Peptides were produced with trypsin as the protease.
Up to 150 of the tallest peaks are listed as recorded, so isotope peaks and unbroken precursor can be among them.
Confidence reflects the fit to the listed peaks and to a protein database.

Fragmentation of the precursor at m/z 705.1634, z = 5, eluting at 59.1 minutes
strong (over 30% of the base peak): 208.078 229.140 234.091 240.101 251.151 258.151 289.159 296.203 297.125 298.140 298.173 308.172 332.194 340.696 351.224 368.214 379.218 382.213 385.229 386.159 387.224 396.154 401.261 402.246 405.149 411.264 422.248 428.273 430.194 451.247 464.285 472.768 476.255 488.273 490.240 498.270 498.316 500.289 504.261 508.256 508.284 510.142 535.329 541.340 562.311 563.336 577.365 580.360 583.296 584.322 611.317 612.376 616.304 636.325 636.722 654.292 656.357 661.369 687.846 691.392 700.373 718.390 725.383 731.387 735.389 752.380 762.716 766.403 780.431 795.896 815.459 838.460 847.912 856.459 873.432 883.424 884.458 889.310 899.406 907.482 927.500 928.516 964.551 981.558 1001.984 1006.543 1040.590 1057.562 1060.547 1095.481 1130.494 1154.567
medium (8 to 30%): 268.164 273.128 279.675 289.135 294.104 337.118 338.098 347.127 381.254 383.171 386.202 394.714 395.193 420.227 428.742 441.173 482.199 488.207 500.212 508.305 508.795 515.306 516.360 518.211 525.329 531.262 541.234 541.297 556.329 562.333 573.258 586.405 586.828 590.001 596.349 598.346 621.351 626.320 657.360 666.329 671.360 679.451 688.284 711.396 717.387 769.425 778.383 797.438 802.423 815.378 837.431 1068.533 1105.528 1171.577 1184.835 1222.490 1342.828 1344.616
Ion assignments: y4²⁺ = 279.68; y2 = 289.16; y3-NH3 = 385.23; y3 = 402.25; y7-NH3²⁺ = 428.74; y8²⁺ = 472.77; b6 = 563.34; y10²⁺ = 586.83; y5-NH3 = 656.36; y5-NH3 M+1 = 657.36; b13-NH3²⁺ = 666.33; y12²⁺ = 687.85; b7 = 691.39; y13²⁺ = 752.38; y6-NH3 = 769.43; y14²⁺ = 795.90; b8-H2O = 802.42; y7-NH3 = 856.46; b9 = 907.48; y8-NH3 = 927.50
Leading candidate: AAGLHLQESIAEQGALRDASESDVEASLDRLNR [90%]
Theoretical neutral mass: 3520.7506 Da
Error: +8.5 ppm
Precursor neutral mass: 3520.781 Da